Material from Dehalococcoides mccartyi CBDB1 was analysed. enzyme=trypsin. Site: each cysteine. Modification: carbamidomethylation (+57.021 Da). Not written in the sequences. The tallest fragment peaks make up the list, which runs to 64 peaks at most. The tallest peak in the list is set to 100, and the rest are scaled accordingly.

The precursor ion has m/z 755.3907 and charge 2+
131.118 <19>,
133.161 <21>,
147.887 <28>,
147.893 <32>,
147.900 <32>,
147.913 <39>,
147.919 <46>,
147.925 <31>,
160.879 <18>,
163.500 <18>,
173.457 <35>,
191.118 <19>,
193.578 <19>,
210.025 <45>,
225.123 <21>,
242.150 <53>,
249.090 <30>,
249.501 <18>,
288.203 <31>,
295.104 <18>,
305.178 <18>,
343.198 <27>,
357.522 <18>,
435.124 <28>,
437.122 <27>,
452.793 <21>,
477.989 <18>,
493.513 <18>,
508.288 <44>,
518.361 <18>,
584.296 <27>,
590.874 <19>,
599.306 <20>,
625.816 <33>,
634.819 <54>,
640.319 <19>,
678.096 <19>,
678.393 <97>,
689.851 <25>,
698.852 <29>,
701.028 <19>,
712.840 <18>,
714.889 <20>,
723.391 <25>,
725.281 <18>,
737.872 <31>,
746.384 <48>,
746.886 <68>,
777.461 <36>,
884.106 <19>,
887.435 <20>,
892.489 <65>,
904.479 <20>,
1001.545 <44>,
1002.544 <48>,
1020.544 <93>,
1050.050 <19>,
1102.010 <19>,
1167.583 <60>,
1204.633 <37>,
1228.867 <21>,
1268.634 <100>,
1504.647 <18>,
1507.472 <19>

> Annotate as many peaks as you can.
b2-NH3	225.12
b2	242.15
internal TM(ox)	249.09
y2	288.20
b3	343.20
y4	508.29
y10²⁺	584.30
y11-H2O²⁺	625.82
y11²⁺	634.82
y6	678.39
y12²⁺	698.85
precursor-CH4SO²⁺	723.39
precursor-H2O²⁺	746.38
precursor-H2O²⁺ isotope	746.89
y7	777.46
y8	892.49
y9-H2O	1002.54
y9	1020.54
y10	1167.58
y11-CH4SO	1204.63
y11	1268.63

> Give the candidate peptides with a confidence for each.
LQTM(ox)QDVGLGYIR - 0.99